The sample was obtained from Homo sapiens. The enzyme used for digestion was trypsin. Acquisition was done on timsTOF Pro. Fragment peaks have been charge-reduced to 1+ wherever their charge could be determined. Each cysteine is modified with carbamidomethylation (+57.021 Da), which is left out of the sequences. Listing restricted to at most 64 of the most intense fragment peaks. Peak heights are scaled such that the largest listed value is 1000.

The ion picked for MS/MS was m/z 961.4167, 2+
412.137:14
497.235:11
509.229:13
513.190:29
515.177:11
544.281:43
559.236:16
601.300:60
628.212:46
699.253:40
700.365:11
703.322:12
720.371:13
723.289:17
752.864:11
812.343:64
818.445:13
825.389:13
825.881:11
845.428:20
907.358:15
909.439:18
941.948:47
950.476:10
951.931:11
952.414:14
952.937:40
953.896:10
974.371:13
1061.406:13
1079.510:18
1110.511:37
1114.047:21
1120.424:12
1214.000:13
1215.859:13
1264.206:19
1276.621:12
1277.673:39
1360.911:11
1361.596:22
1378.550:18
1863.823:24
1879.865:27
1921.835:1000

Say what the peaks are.
parent at 1921.835; b8 at 812.343; y6 at 601.300; b6 at 628.212; y5 at 544.281; b7 at 699.253; y10 at 1110.511; b5 at 513.190; y8-H2O at 845.428; b13 at 1378.550; b4 at 412.137; parent-H2O 2+ at 952.414; y12-H2O at 1276.621; y7 at 700.365; y9 at 950.476

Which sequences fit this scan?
{"GGCHTDALCSYVGPGQSR": 0.99}

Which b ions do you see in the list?
b4, b5, b6, b7, b8 and b13.

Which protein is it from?
Stabilin-1 (STAB1, Q9NY15), residues 914 to 931.

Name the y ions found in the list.
y5, y6, y7, y9 and y10.

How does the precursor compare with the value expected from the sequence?
With a calculated m/z of 961.4176, the error comes to -1.0 ppm.